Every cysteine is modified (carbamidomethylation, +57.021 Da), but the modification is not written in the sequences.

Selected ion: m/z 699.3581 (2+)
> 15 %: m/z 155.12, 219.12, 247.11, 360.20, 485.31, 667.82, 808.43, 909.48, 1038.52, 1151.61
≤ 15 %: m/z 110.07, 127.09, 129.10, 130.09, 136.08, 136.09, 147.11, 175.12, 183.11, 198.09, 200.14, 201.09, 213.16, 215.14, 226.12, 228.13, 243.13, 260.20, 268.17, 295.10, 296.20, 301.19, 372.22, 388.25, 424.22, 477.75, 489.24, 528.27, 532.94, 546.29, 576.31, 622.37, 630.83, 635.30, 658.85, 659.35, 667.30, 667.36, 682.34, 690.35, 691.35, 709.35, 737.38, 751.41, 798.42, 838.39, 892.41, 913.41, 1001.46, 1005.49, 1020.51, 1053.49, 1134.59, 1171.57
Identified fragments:
| m/z | ion |
|---|---|
| 147.11 | y1 +K |
| 260.20 | y2 +L |
| 388.25 | y4 +GA |
| 485.31 | y5 +P |
| 622.37 | y6 +H |
| 751.41 | y7 +E |
| 808.43 | y8 +G |
| 909.48 | y9 +T |
| 1038.52 | y10 +E |
| 1151.61 | y11 +L |
| 576.31 | y11 2+ |
| 247.11 | b2 +M(+15.99)V |
| 360.20 | b3 +L |
| 489.24 | b4 +E |
| 913.41 | b8 |
| 129.10 | y1-H2O |
| 130.09 | y1-NH3 |
| 1020.51 | y10-H2O |
| 183.11 | b2-CH4SO |
| 296.20 | b3-CH4SO |
| 219.12 | a2 |
| 667.36 | precursor-CH4SO 2+ |
| 690.35 | precursor-H2O 2+ |
| 213.16 | VL internal |
| 215.14 | LE-CO internal |
| 226.12 | PGA internal |
| 243.13 | LE internal |
| 110.07 | H immonium |
Candidates:
1. M(+15.99)VLETGEHPGALK, probability 99%
PTMs: oxidation on M1; Formula: C60H100N16O20S; Calculated monoisotopic mass: 1396.7021 Da; Precursor error: -0.3 ppm; Share of listed intensity explained: 70%; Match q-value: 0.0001; Neutral mass: 1396.702 Da

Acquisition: Proteolysis: trypsin. Mass spectrometer: Orbitrap Exploris 480. Fragmentation method: HCD.